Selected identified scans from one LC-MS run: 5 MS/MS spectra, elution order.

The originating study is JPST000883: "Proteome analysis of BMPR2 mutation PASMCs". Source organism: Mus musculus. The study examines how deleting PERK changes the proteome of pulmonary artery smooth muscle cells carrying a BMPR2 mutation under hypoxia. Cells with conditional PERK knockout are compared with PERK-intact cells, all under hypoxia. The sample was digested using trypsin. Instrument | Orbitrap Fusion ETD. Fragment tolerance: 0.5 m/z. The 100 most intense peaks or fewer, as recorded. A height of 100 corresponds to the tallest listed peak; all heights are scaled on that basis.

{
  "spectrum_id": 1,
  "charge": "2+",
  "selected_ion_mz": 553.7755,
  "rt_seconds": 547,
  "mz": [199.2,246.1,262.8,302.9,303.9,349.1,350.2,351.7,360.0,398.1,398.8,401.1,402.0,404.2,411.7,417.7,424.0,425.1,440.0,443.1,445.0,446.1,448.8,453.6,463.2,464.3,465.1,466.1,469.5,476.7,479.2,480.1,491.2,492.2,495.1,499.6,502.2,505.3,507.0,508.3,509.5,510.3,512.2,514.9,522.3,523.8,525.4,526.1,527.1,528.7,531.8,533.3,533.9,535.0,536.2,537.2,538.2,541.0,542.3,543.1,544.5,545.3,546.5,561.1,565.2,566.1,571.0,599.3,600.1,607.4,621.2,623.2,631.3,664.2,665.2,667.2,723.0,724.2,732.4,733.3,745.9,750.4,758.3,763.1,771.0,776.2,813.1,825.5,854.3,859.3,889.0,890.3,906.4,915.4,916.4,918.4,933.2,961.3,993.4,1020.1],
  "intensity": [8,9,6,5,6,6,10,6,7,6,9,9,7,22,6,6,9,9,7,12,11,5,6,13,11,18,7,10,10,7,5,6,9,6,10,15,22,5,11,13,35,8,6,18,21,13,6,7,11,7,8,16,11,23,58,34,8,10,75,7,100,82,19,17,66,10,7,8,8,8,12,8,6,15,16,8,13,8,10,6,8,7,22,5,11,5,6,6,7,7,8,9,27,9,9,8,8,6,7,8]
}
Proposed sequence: ISNQVTDSSR, probability 99%
Molecular formula: C43H75N15O19
Error: +0.1 ppm
Order not shown by the fragments: N3-Q4, S8-R10
Peaks accounted for:
349.1,y3+ +SSR
464.3,y4+ +D
565.2,y5+ +T
664.2,y6+ +V
906.4,y8+ +NQ
993.4,y9+ +S
443.1,b4+
542.3,b5+ +V
758.3,b7+ +TD
425.1,b4-H2O+
915.4,b9-NH3+
544.5,p-H2O++
566.1,y5+ iso1

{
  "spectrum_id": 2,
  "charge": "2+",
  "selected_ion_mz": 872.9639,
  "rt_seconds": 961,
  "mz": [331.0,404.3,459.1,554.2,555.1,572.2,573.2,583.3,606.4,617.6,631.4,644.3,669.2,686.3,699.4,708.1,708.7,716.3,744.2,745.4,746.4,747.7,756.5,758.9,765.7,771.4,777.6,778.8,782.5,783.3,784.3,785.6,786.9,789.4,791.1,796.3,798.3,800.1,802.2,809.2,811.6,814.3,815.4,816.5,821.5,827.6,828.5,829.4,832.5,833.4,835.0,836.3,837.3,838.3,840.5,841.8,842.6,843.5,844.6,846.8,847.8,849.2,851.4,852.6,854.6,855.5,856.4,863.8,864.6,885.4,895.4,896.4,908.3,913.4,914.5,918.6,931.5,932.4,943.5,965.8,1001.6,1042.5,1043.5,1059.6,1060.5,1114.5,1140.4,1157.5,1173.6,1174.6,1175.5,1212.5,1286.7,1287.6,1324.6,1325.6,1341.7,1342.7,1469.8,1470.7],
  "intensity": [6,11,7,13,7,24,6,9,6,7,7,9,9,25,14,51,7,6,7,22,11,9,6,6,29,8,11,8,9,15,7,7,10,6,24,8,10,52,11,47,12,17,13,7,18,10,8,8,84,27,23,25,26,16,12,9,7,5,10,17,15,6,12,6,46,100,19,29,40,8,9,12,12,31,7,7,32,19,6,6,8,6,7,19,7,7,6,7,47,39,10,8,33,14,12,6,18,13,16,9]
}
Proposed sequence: SQDKLNQVSNNIKEK, probability 99%
Molecular formula: C72H125N23O27
Error: +1.0 ppm
Order not shown by the fragments: Q2-D3, N11-I12
Peaks accounted for:
404.3,y3+ +KEK
631.4,y5+ +NI
745.4,y6+ +N
832.5,y7+ +S
931.5,y8+ +V
1059.6,y9+ +Q
1173.6,y10+ +N
1286.7,y11+ +L
708.1,y12++ +K
829.4,y14++ +QD
331.0,b3+ +SQD
459.1,b4+ +K
572.2,b5+ +L
686.3,b6+ +N
814.3,b7+ +Q
913.4,b8+ +V
1114.5,b10+ +SN
1341.7,b12+ +NI
1469.8,b13+ +K
800.1,b14++ +E
1042.5,y9-NH3+
554.2,b5-H2O+
669.2,b6-NH3+
796.3,b7-H2O+
895.4,b8-H2O+
896.4,b8-NH3+
1324.6,b12-NH3+
863.8,p-H2O++
573.2,b5+ iso1
746.4,y6+ iso1
833.4,y7+ iso1
932.4,y8+ iso1
1060.5,y9+ iso1
1174.6,y10+ iso1
1287.6,y11+ iso1
1325.6,b12-NH3+ iso1
1342.7,b12+ iso1
1470.7,b13+ iso1

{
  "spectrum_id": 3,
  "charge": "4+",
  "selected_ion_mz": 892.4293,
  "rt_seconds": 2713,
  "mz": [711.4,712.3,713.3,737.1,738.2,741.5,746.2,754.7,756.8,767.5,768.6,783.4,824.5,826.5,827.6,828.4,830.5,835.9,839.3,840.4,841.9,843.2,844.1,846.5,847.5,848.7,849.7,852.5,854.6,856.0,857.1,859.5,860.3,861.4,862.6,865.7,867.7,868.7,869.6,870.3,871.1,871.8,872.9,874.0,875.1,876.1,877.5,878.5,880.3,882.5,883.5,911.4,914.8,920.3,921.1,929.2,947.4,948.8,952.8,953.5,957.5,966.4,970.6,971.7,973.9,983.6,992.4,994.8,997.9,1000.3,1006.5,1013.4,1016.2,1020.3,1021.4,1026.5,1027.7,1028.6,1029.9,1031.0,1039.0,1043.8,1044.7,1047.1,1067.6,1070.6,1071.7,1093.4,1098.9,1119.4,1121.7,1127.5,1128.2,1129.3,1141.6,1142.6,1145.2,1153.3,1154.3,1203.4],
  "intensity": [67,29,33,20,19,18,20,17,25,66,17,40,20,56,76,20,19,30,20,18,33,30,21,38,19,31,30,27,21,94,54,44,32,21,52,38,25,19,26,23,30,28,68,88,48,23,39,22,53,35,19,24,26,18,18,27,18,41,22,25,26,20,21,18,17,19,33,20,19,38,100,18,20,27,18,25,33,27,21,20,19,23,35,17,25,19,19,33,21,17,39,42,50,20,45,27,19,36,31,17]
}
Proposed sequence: SVSYNPQHVHIYSASWGPDDDGKTVDGPAPLTR, probability 99%
Molecular formula: C157H232N44O52
Error: +0.5 ppm
Order not shown by the fragments: S1-I11, Y12-A14, S15-W16, P18-K23, T24-V25, G27-R33
Peaks accounted for:
711.4,y7+
826.5,y8+ +D
1026.5,y10+ +TV
827.6,y16++
856.0,y17++ +G
992.4,y19++ +SW
1153.3,y22++ +YSA
929.2,b16++
957.5,b17++ +G
712.3,y7+ iso1

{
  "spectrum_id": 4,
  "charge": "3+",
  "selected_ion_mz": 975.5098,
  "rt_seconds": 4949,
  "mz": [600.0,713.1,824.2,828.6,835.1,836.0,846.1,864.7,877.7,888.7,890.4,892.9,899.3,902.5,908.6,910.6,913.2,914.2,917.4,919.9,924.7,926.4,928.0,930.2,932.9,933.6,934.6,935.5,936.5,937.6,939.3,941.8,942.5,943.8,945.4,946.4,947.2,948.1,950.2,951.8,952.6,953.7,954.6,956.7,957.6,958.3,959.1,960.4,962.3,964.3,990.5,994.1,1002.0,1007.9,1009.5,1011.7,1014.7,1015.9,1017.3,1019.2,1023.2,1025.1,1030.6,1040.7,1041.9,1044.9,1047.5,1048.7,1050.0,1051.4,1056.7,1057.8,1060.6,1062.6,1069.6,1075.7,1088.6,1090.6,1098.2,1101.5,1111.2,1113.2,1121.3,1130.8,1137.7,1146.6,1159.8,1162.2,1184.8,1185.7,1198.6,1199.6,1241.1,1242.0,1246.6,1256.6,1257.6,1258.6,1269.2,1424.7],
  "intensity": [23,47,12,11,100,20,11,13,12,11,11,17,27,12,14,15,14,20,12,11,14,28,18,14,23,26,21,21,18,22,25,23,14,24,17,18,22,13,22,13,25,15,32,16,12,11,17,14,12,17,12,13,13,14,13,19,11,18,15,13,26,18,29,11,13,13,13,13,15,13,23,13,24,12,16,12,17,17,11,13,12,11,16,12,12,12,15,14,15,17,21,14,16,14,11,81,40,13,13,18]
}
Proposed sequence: YAALLKDVGEPVPFPEPPESFAFYIK, probability 90%
Molecular formula: C143H206N28O38
Error: +1.0 ppm
Order not shown by the fragments: Y1-D7, V8-E10, P11-V12, P13-F14, P15-E16, P18-K26
Peaks accounted for:
1101.5,y9+
1198.6,y10+ +P
1424.7,y12+ +PE
713.1,y12++
835.1,y14++ +PF
932.9,y16++ +PV
1075.7,y19++ +VGE
1256.6,b12+
1199.6,y10+ iso1
1257.6,b12+ iso1

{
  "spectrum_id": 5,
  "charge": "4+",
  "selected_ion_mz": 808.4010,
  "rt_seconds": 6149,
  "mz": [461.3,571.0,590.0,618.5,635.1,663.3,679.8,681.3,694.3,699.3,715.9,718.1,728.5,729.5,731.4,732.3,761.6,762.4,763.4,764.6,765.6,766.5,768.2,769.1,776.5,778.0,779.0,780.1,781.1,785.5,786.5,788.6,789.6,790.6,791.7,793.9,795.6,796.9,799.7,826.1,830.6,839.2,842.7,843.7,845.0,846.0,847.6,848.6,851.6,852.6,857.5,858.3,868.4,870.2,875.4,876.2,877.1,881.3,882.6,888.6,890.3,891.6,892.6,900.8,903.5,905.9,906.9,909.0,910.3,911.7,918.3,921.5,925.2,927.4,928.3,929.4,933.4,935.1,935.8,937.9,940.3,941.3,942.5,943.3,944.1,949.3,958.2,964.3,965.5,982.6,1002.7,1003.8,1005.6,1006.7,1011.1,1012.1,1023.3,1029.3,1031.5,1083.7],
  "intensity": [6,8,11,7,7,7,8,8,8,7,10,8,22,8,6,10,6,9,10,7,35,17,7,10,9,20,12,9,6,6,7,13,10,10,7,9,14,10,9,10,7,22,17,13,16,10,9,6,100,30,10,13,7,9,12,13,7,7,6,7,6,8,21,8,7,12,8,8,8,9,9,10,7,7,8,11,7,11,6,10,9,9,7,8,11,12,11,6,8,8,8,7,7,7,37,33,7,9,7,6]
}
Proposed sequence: AGGTVLSILDEMENVFVWEHLQTAEAQSR, probability 99%
Molecular formula: C141H220N38O47S
Error: +1.1 ppm
Order not shown by the fragments: A1-I8, L9-D10, E11-E13, F16-L21, T23-E25, A26-R29
Peaks accounted for:
461.3,y4+
762.4,y7+ +TAE
890.3,y8+ +Q
851.6,y14++
958.2,y16++ +NV
699.3,b8+
927.4,b10+ +LD
715.9,b14++
765.6,b15++ +V